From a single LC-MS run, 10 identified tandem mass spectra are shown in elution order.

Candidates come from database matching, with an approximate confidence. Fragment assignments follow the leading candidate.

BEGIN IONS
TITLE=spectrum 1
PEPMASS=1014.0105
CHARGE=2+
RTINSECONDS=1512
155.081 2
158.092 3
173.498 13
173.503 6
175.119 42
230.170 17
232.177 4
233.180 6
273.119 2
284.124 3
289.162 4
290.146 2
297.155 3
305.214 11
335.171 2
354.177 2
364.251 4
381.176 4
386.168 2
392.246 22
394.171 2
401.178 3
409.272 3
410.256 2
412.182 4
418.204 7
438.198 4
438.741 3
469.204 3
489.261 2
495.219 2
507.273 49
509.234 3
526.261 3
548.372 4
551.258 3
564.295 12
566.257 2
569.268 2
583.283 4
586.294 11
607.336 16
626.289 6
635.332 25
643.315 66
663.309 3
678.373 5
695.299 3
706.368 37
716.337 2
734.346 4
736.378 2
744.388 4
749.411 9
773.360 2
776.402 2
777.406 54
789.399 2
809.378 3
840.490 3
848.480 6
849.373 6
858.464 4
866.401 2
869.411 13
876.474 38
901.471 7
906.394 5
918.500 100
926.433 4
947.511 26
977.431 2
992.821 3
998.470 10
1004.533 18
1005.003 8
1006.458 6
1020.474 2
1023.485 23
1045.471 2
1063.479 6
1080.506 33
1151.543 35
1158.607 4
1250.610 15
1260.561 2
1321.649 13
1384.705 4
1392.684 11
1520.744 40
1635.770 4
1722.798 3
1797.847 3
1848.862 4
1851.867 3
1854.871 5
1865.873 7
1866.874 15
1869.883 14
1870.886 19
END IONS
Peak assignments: 155.081 (int. GP), 158.092 (y1-17), 175.119 (y1), 273.119 (y2-17), 284.124 (int. GPE), 290.146 (y2), 297.155 (int. PAGA), 305.214 (intact tag), 364.251 (a1), 381.176 (int. PGPE), 392.246 (b1), 401.178 (y4-17), 412.182 (int. PAGAD), 418.204 (y4), 438.198 (int. PGPEG), 489.261 (b2-18), 507.273 (b2), 509.234 (int. PEGPAG), 564.295 (b3), 569.268 (y6-17), 586.294 (y6), 607.336 (a4), 626.289 (y7-17), 635.332 (b4), 643.315 (y7), 678.373 (a5), 706.368 (b5), 749.411 (a6), 777.406 (b6), 809.378 (y19-18^2+), 848.480 (a7), 858.464 (b7-18), 869.411 (y9), 876.474 (b7), 926.433 (y10), 947.511 (b8), 1004.533 (b9), 1005.003 (parent-18^2+), 1006.458 (y11-17), 1023.485 (y11), 1063.479 (y12-17), 1080.506 (y12), 1151.543 (y13), 1158.607 (b11), 1250.610 (y14), 1321.649 (y15), 1384.705 (b13), 1392.684 (y16), 1520.744 (y18), 1635.770 (y19)
Call: [TMTpro]-SDGAAAVAGPGPEGPAGADR
Conf.: 0.99
Runners-up: none
Formula: C78[13C]7H136N24[15N]2O31 | From protein: XK-related protein 7 (Xkr7, Q5GH56)

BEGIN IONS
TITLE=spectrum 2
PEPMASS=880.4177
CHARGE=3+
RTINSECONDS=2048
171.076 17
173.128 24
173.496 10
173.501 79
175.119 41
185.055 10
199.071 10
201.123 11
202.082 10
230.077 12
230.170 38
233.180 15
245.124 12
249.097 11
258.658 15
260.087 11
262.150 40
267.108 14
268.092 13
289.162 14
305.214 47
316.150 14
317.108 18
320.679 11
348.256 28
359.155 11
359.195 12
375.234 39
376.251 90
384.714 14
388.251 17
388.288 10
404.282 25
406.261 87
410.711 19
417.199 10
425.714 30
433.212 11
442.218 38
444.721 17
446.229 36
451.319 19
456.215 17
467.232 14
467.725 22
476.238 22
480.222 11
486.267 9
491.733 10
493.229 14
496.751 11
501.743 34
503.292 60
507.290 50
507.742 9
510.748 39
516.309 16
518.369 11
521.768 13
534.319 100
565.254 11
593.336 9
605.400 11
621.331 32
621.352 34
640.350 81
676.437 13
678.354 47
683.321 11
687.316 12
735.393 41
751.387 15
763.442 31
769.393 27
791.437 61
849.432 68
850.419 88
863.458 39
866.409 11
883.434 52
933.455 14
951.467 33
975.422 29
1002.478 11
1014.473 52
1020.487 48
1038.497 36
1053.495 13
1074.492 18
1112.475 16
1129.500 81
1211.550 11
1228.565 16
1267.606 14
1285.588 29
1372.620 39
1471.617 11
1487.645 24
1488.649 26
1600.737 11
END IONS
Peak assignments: 173.128 (int. SL-28), 175.119 (y1), 201.123 (int. SL), 202.082 (int. SN), 230.077 (int. ND), 245.124 (y2-17), 249.097 (int. EH-18), 260.087 (int. DSG), 262.150 (y2), 267.108 (int. EH), 305.214 (intact tag), 316.150 (int. SLD), 317.108 (int. SND), 320.679 (y5^2+), 359.155 (int. DSGV), 375.234 (y3), 406.261 (b1), 417.199 (int. DTSL), 433.212 (y7-18^2+), 442.218 (y7^2+), 486.267 (y4-17), 503.292 (y4), 507.742 (y8^2+), 516.309 (b2-18), 534.319 (b2), 565.254 (y9^2+), 621.352 (b3), 640.350 (y5), 735.393 (b4), 751.387 (y6-18), 769.393 (y6), 850.419 (b5), 866.409 (y7-17), 883.434 (y7), 933.455 (b6-18), 951.467 (b6), 1014.473 (y8), 1020.487 (b7-18), 1038.497 (b7), 1112.475 (y9-17), 1129.500 (y9), 1211.550 (y10-17), 1228.565 (y10), 1285.588 (y11), 1372.620 (y12), 1487.645 (y13), 1488.649 (y13 isotope), 1600.737 (y14)
Call: [TMTpro]-TQSNDTSLDSGVDMNEHQLSR selected as M+1
Conf.: 0.90
Runners-up: none
Formula: C99[13C]7H173N31[15N]2O43S

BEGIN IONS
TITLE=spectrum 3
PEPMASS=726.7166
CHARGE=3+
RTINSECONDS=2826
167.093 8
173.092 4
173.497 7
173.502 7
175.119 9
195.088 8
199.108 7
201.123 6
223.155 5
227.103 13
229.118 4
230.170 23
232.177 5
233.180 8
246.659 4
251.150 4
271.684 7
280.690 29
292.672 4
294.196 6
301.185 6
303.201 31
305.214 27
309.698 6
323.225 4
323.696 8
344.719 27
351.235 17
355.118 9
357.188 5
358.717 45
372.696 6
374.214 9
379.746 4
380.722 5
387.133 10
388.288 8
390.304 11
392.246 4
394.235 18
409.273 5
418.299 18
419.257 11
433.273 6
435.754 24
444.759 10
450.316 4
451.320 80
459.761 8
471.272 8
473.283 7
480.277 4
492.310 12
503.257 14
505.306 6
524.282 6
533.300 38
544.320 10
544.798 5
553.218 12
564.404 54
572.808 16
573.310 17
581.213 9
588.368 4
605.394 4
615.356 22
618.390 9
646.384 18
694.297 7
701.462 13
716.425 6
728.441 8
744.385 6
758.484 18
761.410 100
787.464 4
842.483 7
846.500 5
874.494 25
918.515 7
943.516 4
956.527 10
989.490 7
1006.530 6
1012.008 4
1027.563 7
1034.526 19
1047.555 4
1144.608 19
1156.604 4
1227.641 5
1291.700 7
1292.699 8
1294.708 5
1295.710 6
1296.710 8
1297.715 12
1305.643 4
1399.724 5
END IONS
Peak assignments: 305.214 (intact tag), 351.235 (y3^2+), 355.118 (int. C[Carbamidomethyl]GH), 379.746 (y4^2+), 387.133 (int. C[Carbamidomethyl]PE), 419.257 (b1), 451.320 (y1), 459.761 (y5^2+), 505.306 (a2), 524.282 (y6^2+), 533.300 (b2), 564.404 (y2), 572.808 (y7^2+), 573.310 (y7^2+ isotope), 581.213 (int. PEC[Carbamidomethyl]GH), 618.390 (a3), 646.384 (b3), 694.297 (int. PEC[Carbamidomethyl]GHL), 701.462 (y3), 744.385 (b4-17), 758.484 (y4), 761.410 (b4), 846.500 (a5), 874.494 (b5), 918.515 (y5), 1006.530 (a6), 1034.526 (b6), 1047.555 (y6), 1144.608 (y7), 1399.724 (y9-18)
Call: [TMTpro]-NNIDIC[Carbamidomethyl]PEC[Carbamidomethyl]GHLK[TMTpro]
Conf.: 0.99
Runners-up: none
Formula: C80[13C]14H154N22[15N]4O28S2 | From protein: Large ribosomal subunit protein bL32m (Mrpl32, D4AEG6)

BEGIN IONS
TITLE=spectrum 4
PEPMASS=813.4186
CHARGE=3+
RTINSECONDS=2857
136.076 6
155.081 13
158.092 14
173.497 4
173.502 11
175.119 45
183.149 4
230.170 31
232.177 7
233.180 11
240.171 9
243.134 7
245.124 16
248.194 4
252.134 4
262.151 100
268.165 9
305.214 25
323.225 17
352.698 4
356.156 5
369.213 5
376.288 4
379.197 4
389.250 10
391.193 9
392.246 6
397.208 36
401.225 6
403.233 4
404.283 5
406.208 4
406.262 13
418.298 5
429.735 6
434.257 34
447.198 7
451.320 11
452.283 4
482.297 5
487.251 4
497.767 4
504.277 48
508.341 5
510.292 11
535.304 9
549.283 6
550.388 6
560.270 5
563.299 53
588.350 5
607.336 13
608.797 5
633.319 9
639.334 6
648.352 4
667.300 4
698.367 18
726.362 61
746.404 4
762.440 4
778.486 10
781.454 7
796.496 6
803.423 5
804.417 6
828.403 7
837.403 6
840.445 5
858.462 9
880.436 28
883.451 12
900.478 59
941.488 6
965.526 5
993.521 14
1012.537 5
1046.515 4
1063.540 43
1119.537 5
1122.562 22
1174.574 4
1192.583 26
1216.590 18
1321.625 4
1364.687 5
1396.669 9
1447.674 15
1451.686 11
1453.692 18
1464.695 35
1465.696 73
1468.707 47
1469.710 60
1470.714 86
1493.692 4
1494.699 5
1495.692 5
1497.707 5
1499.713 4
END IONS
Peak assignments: 158.092 (y1-17), 175.119 (y1), 245.124 (y2-17), 262.151 (y2), 305.214 (intact tag), 392.246 (b1), 406.208 (y4), 560.270 (y12^2+), 607.336 (b4), 608.797 (y13^2+), 667.300 (y7), 837.403 (y9), 840.445 (b7-18), 858.462 (b7), 1012.537 (b9), 1119.537 (y12), 1216.590 (y13)
Call: [TMTpro]-STGGPPGPGPLPGPQGLSSSSGSR
Conf.: 0.90
Runners-up: none
Formula: C97[13C]7H169N29[15N]2O36 | From protein: Arf-GAP with GTPase, ANK repeat and PH domain-containing protein 2 (Agap2, Q8CGU4)
Looks chimeric with: [TMTpro]-EEYPGIEIESR [z=2] - 391.193 (y3), 504.277 (y4), 563.299 (b2), 633.319 (y5), 726.362 (b3), 746.404 (y6), 803.423 (y7), 880.436 (b5), 900.478 (y8), 993.521 (b6), 1063.540 (y9), 1122.562 (b7), 1192.583 (y10), 1364.687 (b9)

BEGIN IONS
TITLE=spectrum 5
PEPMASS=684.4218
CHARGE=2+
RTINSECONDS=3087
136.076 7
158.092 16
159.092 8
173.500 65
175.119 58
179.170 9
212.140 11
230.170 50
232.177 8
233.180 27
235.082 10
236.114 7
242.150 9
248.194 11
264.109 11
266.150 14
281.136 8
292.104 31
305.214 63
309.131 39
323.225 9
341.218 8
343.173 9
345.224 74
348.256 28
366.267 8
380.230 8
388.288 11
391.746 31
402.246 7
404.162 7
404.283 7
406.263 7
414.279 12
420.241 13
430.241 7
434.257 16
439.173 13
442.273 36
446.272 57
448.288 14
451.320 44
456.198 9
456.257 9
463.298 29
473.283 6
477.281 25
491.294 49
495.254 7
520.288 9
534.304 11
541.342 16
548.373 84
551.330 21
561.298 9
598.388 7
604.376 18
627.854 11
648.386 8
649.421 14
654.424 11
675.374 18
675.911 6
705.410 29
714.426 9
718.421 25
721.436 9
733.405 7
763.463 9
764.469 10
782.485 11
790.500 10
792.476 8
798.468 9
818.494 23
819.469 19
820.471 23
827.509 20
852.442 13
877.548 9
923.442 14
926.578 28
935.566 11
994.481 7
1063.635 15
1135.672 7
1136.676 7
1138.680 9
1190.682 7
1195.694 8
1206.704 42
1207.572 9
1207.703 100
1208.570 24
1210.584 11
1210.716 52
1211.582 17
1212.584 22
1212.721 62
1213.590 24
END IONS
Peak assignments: 158.092 (y1-17), 175.119 (y1), 305.214 (intact tag), 343.173 (y3-17), 391.746 (b4^2+), 414.279 (a1), 442.273 (b1), 448.288 (b5^2+), 456.257 (y4-17), 473.283 (y4), 541.342 (b2), 654.424 (b3), 675.911 (parent-17^2+), 714.426 (y6), 764.469 (b4-18), 782.485 (b4), 827.509 (y7), 926.578 (y8)
Call: [TMTpro]-HVIQLLQGR
Conf.: 0.90
Runners-up: none
Formula: C55[13C]7H107N17[15N]2O15 | From protein: Glypican 5 (Gpc5, A0ABK0LRH5)

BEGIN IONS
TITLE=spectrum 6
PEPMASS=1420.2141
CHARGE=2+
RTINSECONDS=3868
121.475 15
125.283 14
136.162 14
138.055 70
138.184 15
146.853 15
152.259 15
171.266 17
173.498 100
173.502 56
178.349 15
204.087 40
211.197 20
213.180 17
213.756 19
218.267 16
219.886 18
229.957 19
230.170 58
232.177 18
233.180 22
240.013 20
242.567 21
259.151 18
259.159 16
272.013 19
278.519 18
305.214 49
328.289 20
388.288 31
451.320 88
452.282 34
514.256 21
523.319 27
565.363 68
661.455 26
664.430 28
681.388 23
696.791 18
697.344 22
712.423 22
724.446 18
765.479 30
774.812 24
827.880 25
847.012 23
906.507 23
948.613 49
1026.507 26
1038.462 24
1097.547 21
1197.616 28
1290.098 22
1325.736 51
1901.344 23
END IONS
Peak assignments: 305.214 (intact tag), 451.320 (y1), 452.282 (b1), 523.319 (b2), 565.363 (y2), 664.430 (y3), 681.388 (b4), 765.479 (y4), 1026.507 (b7), 1097.547 (b8)
Call: [TMTpro]-FASASEEAVSTQTSMQDTVNK[TMTpro]
Conf.: 0.90
Runners-up: none
Formula: C107[13C]14H197N27[15N]4O44S

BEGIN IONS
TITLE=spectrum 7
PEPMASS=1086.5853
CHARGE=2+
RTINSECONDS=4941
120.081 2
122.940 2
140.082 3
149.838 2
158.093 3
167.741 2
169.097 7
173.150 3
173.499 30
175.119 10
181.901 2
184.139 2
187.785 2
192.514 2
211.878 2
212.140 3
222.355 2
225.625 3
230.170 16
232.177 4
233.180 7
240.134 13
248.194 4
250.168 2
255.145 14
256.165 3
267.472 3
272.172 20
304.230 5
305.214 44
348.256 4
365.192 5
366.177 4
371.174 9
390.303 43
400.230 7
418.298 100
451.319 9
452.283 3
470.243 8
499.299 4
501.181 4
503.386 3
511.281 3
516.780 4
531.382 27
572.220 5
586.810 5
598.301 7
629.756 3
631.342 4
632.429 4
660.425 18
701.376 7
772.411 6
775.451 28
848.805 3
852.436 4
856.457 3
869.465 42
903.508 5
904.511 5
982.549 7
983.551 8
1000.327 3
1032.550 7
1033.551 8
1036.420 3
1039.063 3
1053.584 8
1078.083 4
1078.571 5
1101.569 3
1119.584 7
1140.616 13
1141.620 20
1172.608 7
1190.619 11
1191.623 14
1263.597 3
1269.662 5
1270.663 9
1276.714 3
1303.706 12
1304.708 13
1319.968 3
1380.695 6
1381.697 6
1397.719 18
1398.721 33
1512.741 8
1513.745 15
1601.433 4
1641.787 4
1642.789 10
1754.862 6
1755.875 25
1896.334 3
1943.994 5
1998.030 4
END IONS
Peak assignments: 158.093 (y1-17), 169.097 (int. PA), 175.119 (y1), 240.134 (int. PAA), 255.145 (y2-17), 272.172 (y2), 305.214 (intact tag), 371.174 (int. PAAM), 390.303 (a1), 400.230 (y3), 418.298 (b1), 470.243 (int. PAAMV), 499.299 (y4), 503.386 (a2), 531.382 (b2), 598.301 (int. PAAMVQ), 632.429 (a3), 660.425 (b3), 701.376 (y6), 772.411 (y7), 775.451 (b4), 852.436 (y8-17), 869.465 (y8), 903.508 (b5), 904.511 (b5 isotope), 982.549 (y9), 983.551 (y9 isotope), 1032.550 (b6), 1033.551 (b6 isotope), 1053.584 (y10), 1101.569 (b7-18), 1119.584 (b7), 1140.616 (y11), 1172.608 (b8-18), 1190.619 (b8), 1191.623 (b8 isotope), 1269.662 (y12), 1303.706 (b9), 1304.708 (b9 isotope), 1380.695 (y13-17), 1381.697 (y13-17 isotope), 1397.719 (y13), 1512.741 (y14), 1513.745 (y14 isotope), 1641.787 (y15), 1754.862 (y16)
Call: [TMTpro]-ILEDQESALPAAMVQPR
Conf.: 0.99
Runners-up: none
Formula: C88[13C]7H159N23[15N]2O30S

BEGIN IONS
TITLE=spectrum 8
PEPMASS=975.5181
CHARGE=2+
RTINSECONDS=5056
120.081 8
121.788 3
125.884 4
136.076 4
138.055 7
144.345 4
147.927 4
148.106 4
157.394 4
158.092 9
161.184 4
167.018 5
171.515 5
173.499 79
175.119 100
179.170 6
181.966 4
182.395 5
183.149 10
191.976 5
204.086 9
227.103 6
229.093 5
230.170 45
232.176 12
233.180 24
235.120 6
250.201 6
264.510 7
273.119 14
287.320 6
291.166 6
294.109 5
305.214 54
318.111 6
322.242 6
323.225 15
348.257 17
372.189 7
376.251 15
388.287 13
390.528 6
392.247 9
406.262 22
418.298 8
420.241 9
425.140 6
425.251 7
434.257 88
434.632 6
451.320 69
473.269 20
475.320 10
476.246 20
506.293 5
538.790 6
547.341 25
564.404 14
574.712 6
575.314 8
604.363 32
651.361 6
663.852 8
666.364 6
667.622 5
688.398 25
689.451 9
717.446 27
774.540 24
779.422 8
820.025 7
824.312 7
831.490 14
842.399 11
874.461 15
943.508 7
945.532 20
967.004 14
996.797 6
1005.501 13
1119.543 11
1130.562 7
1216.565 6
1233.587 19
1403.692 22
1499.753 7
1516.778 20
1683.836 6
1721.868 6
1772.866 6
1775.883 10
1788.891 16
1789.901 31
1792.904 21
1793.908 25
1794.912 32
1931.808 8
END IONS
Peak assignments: 158.092 (y1-17), 175.119 (y1), 273.119 (y2-17), 305.214 (intact tag), 318.111 (int. MGE), 372.189 (y3-17), 406.262 (a1), 434.257 (b1), 476.246 (y4), 547.341 (b2), 575.314 (y5), 604.363 (b3), 688.398 (y6), 689.451 (a4), 717.446 (b4), 831.490 (b5), 874.461 (y8), 945.532 (b6), 967.004 (parent-17^2+), 1005.501 (y9), 1119.543 (y10), 1216.565 (y11-17), 1233.587 (y11), 1403.692 (y13), 1499.753 (y14-17), 1516.778 (y14)
Call: [TMTpro]-ELGINNMGELVSVDR
Conf.: 0.99
Runners-up: none
Formula: C76[13C]7H141N21[15N]2O28S | From protein: Leucine-rich repeat neuronal protein 1 (Lrrn1, Q32Q07)

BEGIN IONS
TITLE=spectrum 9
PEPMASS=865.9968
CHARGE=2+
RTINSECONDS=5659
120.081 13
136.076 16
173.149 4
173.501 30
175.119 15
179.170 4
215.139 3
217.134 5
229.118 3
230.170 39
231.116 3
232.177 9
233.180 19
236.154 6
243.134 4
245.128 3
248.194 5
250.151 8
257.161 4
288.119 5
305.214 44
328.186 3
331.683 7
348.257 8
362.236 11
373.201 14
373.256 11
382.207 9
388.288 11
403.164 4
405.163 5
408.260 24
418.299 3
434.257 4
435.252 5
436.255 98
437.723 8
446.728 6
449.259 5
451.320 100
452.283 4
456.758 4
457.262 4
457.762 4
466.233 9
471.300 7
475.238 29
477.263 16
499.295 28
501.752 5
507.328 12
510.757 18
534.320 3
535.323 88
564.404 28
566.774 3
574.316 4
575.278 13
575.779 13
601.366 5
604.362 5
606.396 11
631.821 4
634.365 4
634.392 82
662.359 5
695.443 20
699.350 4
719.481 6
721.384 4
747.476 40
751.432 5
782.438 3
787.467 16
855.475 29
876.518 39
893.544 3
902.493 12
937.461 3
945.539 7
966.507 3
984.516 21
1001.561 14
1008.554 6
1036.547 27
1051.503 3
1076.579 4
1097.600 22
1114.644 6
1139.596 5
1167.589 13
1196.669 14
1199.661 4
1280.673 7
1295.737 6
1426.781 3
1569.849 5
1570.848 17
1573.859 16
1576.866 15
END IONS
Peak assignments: 215.139 (int. LE-28), 243.134 (int. LE), 305.214 (intact tag), 403.164 (int. LEC[Carbamidomethyl]), 405.163 (int. C[Carbamidomethyl]ML), 408.260 (a1), 436.255 (b1), 451.320 (y1), 507.328 (a2), 535.323 (b2), 564.404 (y2), 606.396 (a3), 634.392 (b3), 695.443 (y3), 719.481 (a4), 747.476 (b4), 855.475 (y4), 876.518 (b5), 966.507 (y5-18), 984.516 (y5), 1008.554 (a6), 1036.547 (b6), 1097.600 (y6), 1139.596 (a7), 1167.589 (b7), 1196.669 (y7), 1280.673 (b8), 1295.737 (y8)
Call: [TMTpro]-MVVLEC[Carbamidomethyl]MLK[TMTpro]
Conf.: 0.99
Runners-up: none
Formula: C64[13C]14H137N13[15N]4O19S3 | From protein: Sprouty-related protein with EVH-1 domain 1 (Spred1, A6HP93)

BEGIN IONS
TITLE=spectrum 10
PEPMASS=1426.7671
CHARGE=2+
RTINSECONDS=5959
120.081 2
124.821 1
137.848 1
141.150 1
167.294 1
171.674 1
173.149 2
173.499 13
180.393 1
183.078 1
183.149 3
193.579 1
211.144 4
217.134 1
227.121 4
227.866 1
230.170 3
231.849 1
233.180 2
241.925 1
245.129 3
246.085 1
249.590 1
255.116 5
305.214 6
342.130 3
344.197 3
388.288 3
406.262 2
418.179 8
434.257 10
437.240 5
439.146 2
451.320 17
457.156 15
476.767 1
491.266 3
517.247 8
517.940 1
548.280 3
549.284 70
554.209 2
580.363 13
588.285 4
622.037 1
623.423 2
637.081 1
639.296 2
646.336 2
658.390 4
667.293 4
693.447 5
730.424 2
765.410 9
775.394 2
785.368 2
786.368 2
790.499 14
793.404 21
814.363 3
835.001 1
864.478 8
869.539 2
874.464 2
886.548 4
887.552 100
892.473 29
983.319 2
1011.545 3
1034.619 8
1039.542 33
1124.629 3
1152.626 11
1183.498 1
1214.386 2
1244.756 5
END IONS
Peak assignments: 120.081 (F immonium), 183.149 (int. IP-28), 211.144 (int. IP), 217.134 (int. PF-28), 245.129 (int. PF), 305.214 (intact tag), 342.130 (int. PED), 344.197 (int. PFV), 406.262 (a1), 434.257 (b1), 437.240 (int. PPIE), 451.320 (y1), 457.156 (int. PEDD), 491.266 (int. PFVF), 549.284 (b2), 554.209 (int. PEDDP), 580.363 (y2), 646.336 (b3), 667.293 (int. PEDDPL), 693.447 (y3), 765.410 (a4), 775.394 (b4-18), 790.499 (y4), 793.404 (b4), 864.478 (a5), 869.539 (y5-18), 874.464 (b5-18), 887.552 (y5), 892.473 (b5), 1011.545 (a6), 1034.619 (y6), 1039.542 (b6), 1124.629 (a7), 1152.626 (b7), 1244.756 (y8)
Call: [TMTpro]-EDPFVFIPEDDPLFPPIEK[TMTpro]
Conf.: 0.99
Runners-up: none
Formula: C124[13C]14H204N22[15N]4O38 | From protein: tRNA (cytosine(34)-C(5))-methyltransferase (Nsun2, D4A3S8)

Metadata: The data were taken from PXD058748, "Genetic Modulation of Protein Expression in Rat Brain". Sample: Rattus norvegicus. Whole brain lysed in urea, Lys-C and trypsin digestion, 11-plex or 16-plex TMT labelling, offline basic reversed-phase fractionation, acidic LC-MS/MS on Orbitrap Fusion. Experimental condition: material: whole brain. Proteolysis was carried out with trypsin. Fragmentation was carried out by HCD, with Orbitrap Fusion as the instrument.